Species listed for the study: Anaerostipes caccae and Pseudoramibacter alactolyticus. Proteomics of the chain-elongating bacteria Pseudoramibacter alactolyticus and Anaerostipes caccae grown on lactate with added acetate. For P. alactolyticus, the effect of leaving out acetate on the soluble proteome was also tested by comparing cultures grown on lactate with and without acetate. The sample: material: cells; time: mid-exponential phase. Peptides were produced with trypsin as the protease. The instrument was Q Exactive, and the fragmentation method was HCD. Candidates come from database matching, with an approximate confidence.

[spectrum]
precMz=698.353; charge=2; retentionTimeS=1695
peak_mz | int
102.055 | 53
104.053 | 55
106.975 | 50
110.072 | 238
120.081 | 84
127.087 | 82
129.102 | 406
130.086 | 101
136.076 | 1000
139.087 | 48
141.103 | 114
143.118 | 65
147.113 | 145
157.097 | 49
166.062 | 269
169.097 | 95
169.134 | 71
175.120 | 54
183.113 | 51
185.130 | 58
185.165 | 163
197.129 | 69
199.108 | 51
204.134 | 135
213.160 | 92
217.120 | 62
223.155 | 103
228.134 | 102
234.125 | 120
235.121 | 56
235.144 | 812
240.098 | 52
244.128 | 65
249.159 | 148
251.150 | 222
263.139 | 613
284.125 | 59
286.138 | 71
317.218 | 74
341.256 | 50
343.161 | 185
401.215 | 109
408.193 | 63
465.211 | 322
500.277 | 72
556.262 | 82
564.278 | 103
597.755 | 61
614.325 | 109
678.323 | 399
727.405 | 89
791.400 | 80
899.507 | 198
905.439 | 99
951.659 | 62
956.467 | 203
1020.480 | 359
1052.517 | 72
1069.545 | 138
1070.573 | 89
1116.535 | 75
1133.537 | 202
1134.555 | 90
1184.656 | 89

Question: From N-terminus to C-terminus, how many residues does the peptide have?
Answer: The peptide has 12 residues.

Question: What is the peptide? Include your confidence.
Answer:
1. VYIDNINVGNM(ox)K (confidence 0.99)

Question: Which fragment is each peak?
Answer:
* 104.053 = M immonium
* 129.102 = y1-H2O
* 130.086 = y1-NH3
* 136.076 = Y immonium
* 147.113 = y1
* 157.097 = internal VG
* 228.134 = internal NI
* 235.144 = a2
* 263.139 = b2
* 343.161 = internal IDN
* 401.215 = y4-CH4SO
* 408.193 = y3
* 465.211 = y4
* 564.278 = y5
* 614.325 = y6-CH4SO
* 678.323 = y6
* 727.405 = y7-CH4SO
* 791.400 = y7
* 905.439 = y8
* 1020.480 = y9
* 1116.535 = y10-NH3

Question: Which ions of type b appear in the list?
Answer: b2.